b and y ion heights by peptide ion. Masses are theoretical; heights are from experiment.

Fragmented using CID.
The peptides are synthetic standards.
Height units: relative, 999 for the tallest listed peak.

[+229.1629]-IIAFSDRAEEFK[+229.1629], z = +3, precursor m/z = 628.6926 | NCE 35
343.254 [280] b1+
376.276 [490] y1+
456.338 [150] b2+
504.787 [999] y6++
516.806 [340] b7++
523.344 [559] y2+
527.375 [320] b3+
552.324 [80] b8++
562.301 [100] y7++
605.817 [290] y8++
616.845 [709] b9++
652.387 [330] y3+
674.444 [250] b4+
679.351 [160] y9++
681.367 [440] b10++
714.870 [160] y10++
754.901 [280] b11++
761.476 [100] b5+
771.412 [889] y11++
781.429 [150] y4+
852.466 [320] y5+
876.503 [440] b6+
1008.568 [20] y6+
1123.594 [10] y7+
1210.627 [10] y8+
1357.695 [10] y9+
1361.726 [10] b10+

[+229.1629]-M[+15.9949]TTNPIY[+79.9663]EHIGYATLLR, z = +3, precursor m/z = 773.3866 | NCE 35
288.203 [10] y2+
377.206 [50] b1+
453.774 [60] y8++
478.253 [20] b2+
502.335 [80] y4+
522.303 [170] y9++
573.372 [210] y5+
579.301 [60] b3+
586.825 [40] y10++
693.344 [719] b4+
706.810 [629] b9++
708.340 [150] y11++
736.435 [160] y6+
763.352 [350] b10++
764.882 [250] y12++
790.397 [20] b5+
791.862 [70] b11++
793.457 [999] y7+
813.408 [160] y13++
870.429 [70] y14++
873.394 [100] b12++
903.481 [90] b6+
906.541 [420] y8+
908.913 [80] b13++
920.953 [50] y15++
959.436 [20] b14++
971.477 [100] y16++
1015.978 [40] b15++
1043.600 [110] y9+
1072.521 [150] b16++
1146.510 [50] b7+
1172.642 [60] y10+
1275.553 [150] b8+
1415.672 [60] y11+
1625.809 [10] y13+

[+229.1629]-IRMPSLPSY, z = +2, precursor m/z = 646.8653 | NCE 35
269.113 [140] y2+
343.254 [40] b1+
364.228 [10] b4++
366.166 [619] y3+
407.744 [170] b5++
464.286 [380] b6++
475.742 [20] y8++
479.250 [70] y4+
499.355 [420] b2+
512.812 [260] b7++
556.328 [879] b8++
566.282 [220] y5+
630.396 [150] b3+
663.335 [50] y6+
727.449 [10] b4+
794.375 [30] y7+
814.481 [100] b5+
927.565 [999] b6+
950.476 [90] y8+
1111.650 [30] b8+

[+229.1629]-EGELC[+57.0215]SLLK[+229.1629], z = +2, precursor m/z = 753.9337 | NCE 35
359.213 [300] b1+
376.276 [709] y1+
416.234 [150] b2+
489.360 [549] y2+
545.277 [999] b3+
546.320 [70] y7++
574.831 [10] y8++
602.444 [250] y3+
658.361 [400] b4+
689.476 [559] y4+
818.392 [380] b5+
849.507 [669] y5+
905.424 [390] b6+
962.591 [849] y6+
1018.508 [579] b7+
1091.633 [110] y7+
1131.592 [719] b8+
1148.655 [749] y8+

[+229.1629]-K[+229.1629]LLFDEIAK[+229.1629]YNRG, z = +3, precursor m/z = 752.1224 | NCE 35
294.218 [38] b1++
350.760 [58] b2++
407.302 [154] b3++
433.756 [115] y5++
469.274 [38] y6++
480.836 [77] b4++
509.247 [96] y4+
525.817 [154] y7++
538.349 [423] b5++
587.428 [154] b1+
590.338 [999] y8++
602.871 [250] b6++
647.851 [77] y9++
659.413 [192] b7++
694.931 [327] b8++
700.512 [307] b2+
721.385 [250] y10++
777.927 [135] y11++
813.596 [77] b3+
834.470 [135] y12++
866.505 [58] y5+
873.560 [135] b9++
937.542 [115] y6+
955.092 [58] b10++
960.665 [58] b4+
1012.113 [58] b11++
1050.626 [711] y7+
1075.692 [538] b5+
1179.668 [115] y8+
1204.734 [58] b6+
1294.695 [38] y9+
1441.764 [38] y10+

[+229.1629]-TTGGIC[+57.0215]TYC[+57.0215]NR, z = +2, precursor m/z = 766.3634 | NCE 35
289.162 [50] y2+
331.218 [140] b1+
432.266 [100] b2+
437.171 [20] y6++
449.193 [30] y3+
489.287 [90] b3+
522.224 [20] y8++
546.308 [170] b4+
601.258 [10] y10++
612.256 [120] y4+
659.393 [350] b5+
713.304 [999] y5+
819.423 [180] b6+
873.334 [250] y6+
920.471 [140] b7+
986.418 [90] y7+
1043.440 [150] y8+
1083.534 [240] b8+
1100.461 [320] y9+
1201.509 [370] y10+
1243.565 [200] b9+
1357.608 [320] b10+

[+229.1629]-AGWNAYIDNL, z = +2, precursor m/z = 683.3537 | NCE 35
246.145 [82] y2+
301.207 [27] b1+
358.229 [41] b2+
361.172 [233] y3+
474.256 [260] y4+
544.308 [178] b3+
637.319 [301] y5+
658.351 [178] b4+
708.356 [68] y6+
729.388 [534] b5+
822.399 [55] y7+
892.451 [999] b6+
1005.536 [780] b7+
1008.479 [41] y8+
1065.500 [14] y9+
1120.562 [274] b8+
1234.605 [55] b9+

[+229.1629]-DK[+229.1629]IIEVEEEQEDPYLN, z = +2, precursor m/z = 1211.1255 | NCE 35
345.197 [10] b1+
506.261 [30] y4+
702.455 [20] b2+
707.913 [30] b8++
772.435 [50] b9++
815.539 [30] b3+
836.464 [70] b10++
900.985 [140] b11++
928.623 [50] b4+
958.499 [999] b12++
1007.432 [70] y8+
1057.666 [50] b5+
1088.557 [220] b14++
1136.474 [20] y9+
1145.099 [180] b15++
1156.734 [70] b6+
1285.777 [40] b7+
1414.819 [50] b8+
1543.862 [50] b9+
1671.921 [20] b10+
1800.963 [30] b11+
1915.990 [100] b12+

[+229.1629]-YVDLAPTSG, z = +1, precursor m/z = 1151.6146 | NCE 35
393.234 [30] b1+
492.302 [70] b2+
607.329 [480] b3+
720.413 [420] b4+
791.450 [999] b5+
888.503 [30] b6+
989.551 [50] b7+
1076.583 [60] b8+

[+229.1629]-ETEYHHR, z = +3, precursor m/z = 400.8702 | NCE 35
175.119 [342] y1+
225.122 [228] y3++
306.654 [999] y4++
312.178 [457] y2+
359.213 [257] b1+
371.175 [114] y5++
421.699 [86] y6++
445.216 [143] b5++
449.237 [342] y3+
460.260 [57] b2+
513.746 [428] b6++
589.303 [628] b3+
612.300 [57] y4+
752.366 [228] b4+
889.425 [114] b5+

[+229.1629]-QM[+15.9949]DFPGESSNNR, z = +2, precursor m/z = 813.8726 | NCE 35
577.269 [210] y5+
620.291 [526] b3+
767.360 [158] b4+
860.386 [158] y8+
1007.454 [999] y9+
1050.476 [158] b7+